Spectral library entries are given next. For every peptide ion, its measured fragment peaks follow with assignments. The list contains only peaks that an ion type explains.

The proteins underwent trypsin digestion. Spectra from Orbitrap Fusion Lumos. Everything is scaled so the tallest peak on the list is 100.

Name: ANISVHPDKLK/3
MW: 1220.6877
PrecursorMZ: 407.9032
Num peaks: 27
110.071 70 imm H
129.102 44 y(1)-H2O
130.086 16 y(1)-NH3
147.112 31 y(1)
169.060 24 b(2)-NH3
173.128 10 int(IS-CO)
183.113 10 int(IS-H2O)
186.087 30 b(2)
200.139 20 int(NI-CO)
201.123 7 int(IS)
209.140 6 int(VH-CO)
228.133 6 int(NI)
235.118 7 int(HP)
237.135 12 int(VH)
260.197 8 y(2)
300.690 6 y(5)^2
306.155 12 int(SVH-H2O)
324.166 20 int(SVH)
341.179 25 int(PDK)
388.289 13 y(3)
503.320 7 y(4)
582.359 12 y(5)-H2O
600.370 100 y(5)
719.415 24 y(6)-H2O
737.431 48 y(6)
923.529 43 y(8)
1036.613 8 y(9)
ID confidence: 99%

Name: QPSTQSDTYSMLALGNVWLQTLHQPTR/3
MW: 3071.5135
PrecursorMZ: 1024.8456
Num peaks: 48
104.053 10 imm M
136.075 7 imm Y
159.092 10 imm W
161.092 9 int(ST-CO)
171.076 9 int(ST-H2O)
175.119 7 y(1)
189.087 6 int(ST)
208.108 6 b(2)-H2O
209.092 15 b(2)-NH3
230.113 7 int(TQ)
285.153 7 a(3)
296.121 5 b(3)-NH3
317.143 6 int(STQ)
373.219 53 y(3)
396.188 5 b(4)-H2O
397.175 9 b(4)-NH3
414.203 6 b(4)
501.278 28 y(4)
525.227 13 b(5)-NH3
612.260 9 b(6)-NH3
638.337 51 y(5)
726.302 9 b(7)-H2O
751.421 20 y(6)
828.341 11 b(8)-NH3
852.470 38 y(7)
867.477 6 y(15)^2
980.528 62 y(8)
1033.051 6 y(18)^2
1077.448 17 b(10)-H2O
1093.609 65 y(9)
1208.488 42 b(11)-H2O
1226.495 8 b(11)
1262.670 7 y(10)-NH3
1279.687 100 y(10)
1321.573 29 b(12)-H2O
1339.575 7 b(12)
1378.759 16 y(11)
1392.606 29 b(13)-H2O
1410.619 5 b(13)
1492.807 13 y(12)
1532.796 6 y(13)-NH3
1549.820 76 y(13)
1662.905 25 y(14)
1733.948 19 y(15)
1775.823 18 b(17)-H2O
1847.022 13 y(16)
1978.058 5 y(17)
2531.263 9 y(22)
ID confidence: 99%

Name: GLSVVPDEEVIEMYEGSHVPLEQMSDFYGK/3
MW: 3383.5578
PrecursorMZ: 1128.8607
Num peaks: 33
143.118 21 a(2)
171.112 19 b(2)
187.107 14 y(2)-NH3
204.134 13 y(2)
211.144 7 int(PL)
213.087 15 int(PD)
240.134 62 b(3)-H2O
258.144 37 b(3)
329.217 14 a(4)
339.202 75 b(4)-H2O
342.129 25 int(PDE)
357.212 26 b(4)
367.197 14 y(3)
374.119 7 int(DEE)
428.286 12 a(5)
438.271 11 b(5)-H2O
456.282 8 b(5)
468.246 7 int(PLEQ)
471.171 51 int(PDEE)
514.264 19 y(4)
570.239 54 int(PDEEV)
599.284 5 int(PLEQM)
629.294 6 y(5)
683.325 16 int(PDEEVI)
716.325 14 y(6)
847.363 12 y(7)
975.422 10 y(8)
1104.463 10 y(9)
1180.527 7 y(20)^2
1230.060 6 y(21)^2
1314.598 100 y(11)
1413.672 13 y(12)
1694.769 7 y(15)
ID confidence: 99%

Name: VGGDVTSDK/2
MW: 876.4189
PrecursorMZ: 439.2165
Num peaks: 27
129.102 11 a(2)
130.086 3 y(1)-NH3
147.113 6 y(1)
157.097 13 b(2)
201.123 2 int(VT)
214.119 2 b(3)
230.077 4 int(GGD)
244.128 1 y(2)-H2O
262.139 7 y(2)
272.123 1 int(GDV)
286.103 1 int(TSD-H2O)
301.150 6 a(4)
304.113 1 int(TSD)
329.144 6 b(4)
331.162 2 y(3)-H2O
349.171 17 y(3)
373.170 2 int(GDVT)
403.181 1 int(DVTS)
432.209 2 y(4)-H2O
450.218 24 y(4)
531.276 1 y(5)-H2O
549.287 15 y(5)
664.313 5 y(6)
703.326 1 y(7)-H2O
721.334 25 y(7)
760.345 6 y(8)-H2O
778.356 100 y(8)
ID confidence: 99%